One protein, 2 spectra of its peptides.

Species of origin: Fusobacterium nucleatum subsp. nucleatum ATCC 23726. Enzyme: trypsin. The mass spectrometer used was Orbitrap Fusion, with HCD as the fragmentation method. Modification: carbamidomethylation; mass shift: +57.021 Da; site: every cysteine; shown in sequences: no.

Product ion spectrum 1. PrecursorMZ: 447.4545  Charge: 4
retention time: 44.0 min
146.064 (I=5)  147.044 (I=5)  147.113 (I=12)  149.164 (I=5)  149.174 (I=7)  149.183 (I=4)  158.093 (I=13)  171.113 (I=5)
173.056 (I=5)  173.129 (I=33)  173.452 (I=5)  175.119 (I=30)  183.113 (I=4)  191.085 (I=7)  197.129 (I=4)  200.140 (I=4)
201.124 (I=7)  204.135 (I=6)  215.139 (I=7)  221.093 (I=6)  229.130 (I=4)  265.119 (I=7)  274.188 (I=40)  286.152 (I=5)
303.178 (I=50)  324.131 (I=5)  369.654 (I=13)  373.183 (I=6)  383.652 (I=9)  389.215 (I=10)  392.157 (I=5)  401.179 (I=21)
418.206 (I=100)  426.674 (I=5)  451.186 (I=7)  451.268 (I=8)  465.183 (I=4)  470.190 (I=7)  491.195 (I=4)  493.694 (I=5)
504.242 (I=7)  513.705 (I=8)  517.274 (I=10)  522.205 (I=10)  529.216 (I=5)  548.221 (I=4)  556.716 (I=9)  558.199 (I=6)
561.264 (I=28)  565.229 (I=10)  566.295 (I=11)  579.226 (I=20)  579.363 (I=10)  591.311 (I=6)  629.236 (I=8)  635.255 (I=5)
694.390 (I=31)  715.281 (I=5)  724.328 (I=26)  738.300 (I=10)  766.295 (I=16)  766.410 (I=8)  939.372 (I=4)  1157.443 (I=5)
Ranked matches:
  MSSHDAHYGGNLVDGAR (99%)
Assigned peaks: 418.206 = y(4), 303.178 = y(3), 175.119 = y(1), 401.179 = y(4)-NH3, 579.226 = b(11)++, 766.295 = b(7), 158.093 = y(1)-NH3, 522.205 = b(10)++, 738.300 = a(7), 517.274 = y(5), 383.652 = b(7)++, 629.236 = b(6), 191.085 = a(2), 558.199 = b(5), 221.093 = internal YG, 173.056 = internal DG, 392.157 = internal YGGN, 1157.443 = b(11), 493.694 = b(9)++, 286.152 = y(3)-NH3, 324.131 = internal HDA, 229.130 = y(2)-NH3, 465.183 = b(8)++

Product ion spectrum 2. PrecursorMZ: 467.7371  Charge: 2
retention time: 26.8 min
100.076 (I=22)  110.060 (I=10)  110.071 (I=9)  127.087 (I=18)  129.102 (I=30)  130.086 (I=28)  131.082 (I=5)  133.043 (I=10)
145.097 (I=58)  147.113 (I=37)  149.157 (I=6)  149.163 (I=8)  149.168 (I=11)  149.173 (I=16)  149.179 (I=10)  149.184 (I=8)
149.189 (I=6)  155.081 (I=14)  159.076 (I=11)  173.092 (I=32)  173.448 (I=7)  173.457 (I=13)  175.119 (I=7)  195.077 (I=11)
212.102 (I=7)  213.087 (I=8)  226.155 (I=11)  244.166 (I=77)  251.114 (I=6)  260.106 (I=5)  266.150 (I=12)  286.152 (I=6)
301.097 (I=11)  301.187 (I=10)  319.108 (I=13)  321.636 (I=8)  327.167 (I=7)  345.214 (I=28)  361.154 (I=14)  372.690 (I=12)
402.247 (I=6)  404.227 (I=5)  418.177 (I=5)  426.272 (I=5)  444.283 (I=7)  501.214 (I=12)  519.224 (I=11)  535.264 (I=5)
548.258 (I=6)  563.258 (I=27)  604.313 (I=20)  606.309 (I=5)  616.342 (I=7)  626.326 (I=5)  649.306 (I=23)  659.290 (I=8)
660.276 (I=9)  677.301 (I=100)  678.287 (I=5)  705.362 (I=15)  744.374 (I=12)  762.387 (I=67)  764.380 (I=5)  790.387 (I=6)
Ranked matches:
  ATGTCVTPK (99%)
Assigned peaks: 244.166 = y(2), 762.387 = y(7), 145.097 = a(2), 147.113 = y(1), 173.092 = b(2), 129.102 = y(1)-H2O, 345.214 = y(3), 130.086 = y(1)-NH3, 604.313 = y(5), 705.362 = y(6), 155.081 = b(2)-H2O, 361.154 = internal TCV, 319.108 = internal GTC, 372.690 = y(7)-H2O++, 744.374 = y(7)-H2O, 159.076 = internal TG, 226.155 = y(2)-H2O, 301.097 = internal GTC-H2O, 133.043 = imm C(cam), 444.283 = y(4), 212.102 = b(3)-H2O, 418.177 = internal GTCV, 426.272 = y(4)-H2O, 260.106 = internal CV, 131.082 = internal TG-CO

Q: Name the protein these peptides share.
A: 3-aminobutyryl-CoA ammonia lyase (kal, Q8RHX1).

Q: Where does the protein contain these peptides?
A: MSSHDAHYGGNLVDGAR (9-25), ATGTCVTPK (113-121).

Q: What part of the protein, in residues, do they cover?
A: Residues covered: 26; residues in the protein: 128; coverage: 20%.